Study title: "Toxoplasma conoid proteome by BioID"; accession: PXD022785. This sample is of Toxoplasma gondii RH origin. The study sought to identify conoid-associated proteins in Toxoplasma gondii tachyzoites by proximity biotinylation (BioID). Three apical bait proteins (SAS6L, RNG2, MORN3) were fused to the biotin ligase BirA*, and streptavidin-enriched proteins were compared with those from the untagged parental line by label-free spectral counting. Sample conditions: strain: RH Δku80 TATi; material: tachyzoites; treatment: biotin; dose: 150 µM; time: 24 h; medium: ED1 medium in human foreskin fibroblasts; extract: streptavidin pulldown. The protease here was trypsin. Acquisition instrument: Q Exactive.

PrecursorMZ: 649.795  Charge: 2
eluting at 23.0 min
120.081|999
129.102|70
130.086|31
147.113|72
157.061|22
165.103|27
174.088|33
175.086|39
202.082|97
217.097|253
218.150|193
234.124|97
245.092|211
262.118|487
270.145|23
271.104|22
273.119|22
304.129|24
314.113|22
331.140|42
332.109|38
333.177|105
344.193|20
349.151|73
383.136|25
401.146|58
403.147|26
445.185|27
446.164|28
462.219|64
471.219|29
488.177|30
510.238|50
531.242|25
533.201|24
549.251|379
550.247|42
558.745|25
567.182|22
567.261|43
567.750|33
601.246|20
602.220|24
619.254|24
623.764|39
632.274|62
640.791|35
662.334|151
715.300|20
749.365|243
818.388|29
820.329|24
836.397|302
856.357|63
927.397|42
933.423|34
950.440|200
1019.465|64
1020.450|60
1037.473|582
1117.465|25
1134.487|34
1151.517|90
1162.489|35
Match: FNSNSSISEDAK, probability 99%
Modifications: none | Monoisotopic mass: 1297.5786 Da | Backbone bonds with an ion: 11 of 11 | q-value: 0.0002 | Taxon: Toxoplasma gondii
Ions assigned: 120.081 [immonium F]; 129.102 [y1-18]; 130.086 [y1-17]; 147.113 [y1]; 174.088 [internal NS-28]; 202.082 [internal NS]; 218.150 [y2]; 234.124 [a2]; 245.092 [b2-17]; 262.118 [b2]; 331.140 [b3-18]; 332.109 [internal SED]; 333.177 [y3]; 349.151 [b3]; 403.147 [internal SEDA]; 445.185 [b4-18]; 446.164 [b4-17]; 462.219 [y4]; 510.238 [y10-18^2+]; 531.242 [y5-18]; 533.201 [b5-17]; 549.251 [y5]; 567.261 [y11-18^2+]; 567.750 [y11-17^2+]; 640.791 [p-18^2+]; 662.334 [y6]; 749.365 [y7]; 818.388 [y8-18]; 836.397 [y8]; 933.423 [y9-17]; 950.440 [y9]; 1019.465 [y10-18]; 1020.450 [y10-17]; 1037.473 [y10]; 1151.517 [y11]